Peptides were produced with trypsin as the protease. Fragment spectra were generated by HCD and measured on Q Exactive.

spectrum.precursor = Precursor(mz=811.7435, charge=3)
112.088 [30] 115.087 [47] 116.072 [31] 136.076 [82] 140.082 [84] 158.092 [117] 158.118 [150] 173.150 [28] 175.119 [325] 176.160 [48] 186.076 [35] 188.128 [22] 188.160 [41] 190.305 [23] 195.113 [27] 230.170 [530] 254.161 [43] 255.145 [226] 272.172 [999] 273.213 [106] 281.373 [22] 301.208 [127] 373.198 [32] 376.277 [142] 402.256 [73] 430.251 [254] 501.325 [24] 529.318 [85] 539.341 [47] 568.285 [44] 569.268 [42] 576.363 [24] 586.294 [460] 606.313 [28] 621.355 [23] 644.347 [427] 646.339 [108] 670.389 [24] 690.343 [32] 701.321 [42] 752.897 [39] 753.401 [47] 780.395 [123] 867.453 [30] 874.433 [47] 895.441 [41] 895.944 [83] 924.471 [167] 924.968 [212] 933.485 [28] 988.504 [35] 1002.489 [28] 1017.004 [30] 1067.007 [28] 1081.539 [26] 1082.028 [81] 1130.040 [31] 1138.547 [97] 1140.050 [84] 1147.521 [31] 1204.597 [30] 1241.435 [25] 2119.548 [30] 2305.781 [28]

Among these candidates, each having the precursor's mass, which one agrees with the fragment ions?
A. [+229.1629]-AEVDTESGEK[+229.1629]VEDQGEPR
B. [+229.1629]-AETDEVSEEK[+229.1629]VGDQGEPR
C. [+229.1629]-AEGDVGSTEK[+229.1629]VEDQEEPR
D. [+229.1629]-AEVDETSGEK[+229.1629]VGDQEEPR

A, i.e. [+229.1629]-AEVDTESGEK[+229.1629]VEDQGEPR. b and y ion matches: 20 for A, 15 for B, 9 for C and 16 for D.

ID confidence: 0.99
Fragment ions: imm. R-NH3 = 112.088 | y1-NH3 = 158.092 | y1 = 175.119 | cleaved tag = 230.170 | y2-H2O = 254.161 | y2-NH3 = 255.145 | y2 = 272.172 | a1 = 273.213 | b1 = 301.208 | a2 = 402.256 | b2 = 430.251 | a3 = 501.325 | b3 = 529.318 | y5-H2O = 568.285 | y5-NH3 = 569.268 | y5 = 586.294 | b4 = 644.347 | y6 = 701.321 | b10^2+ = 752.897 | b10^2+ 13C = 753.401 | y12^2+ = 780.395 | b6 = 874.433 | y14^2+ = 895.441 | y14^2+ 13C = 895.944 | b13^2+ = 924.471 | b13^2+ 13C = 924.968 | b14^2+ = 988.504 | y16^2+ = 1002.489 | b15^2+ = 1017.004 | y17^2+ = 1067.007 | b16^2+ = 1081.539 | b17^2+ = 1130.040 | b9 = 1147.521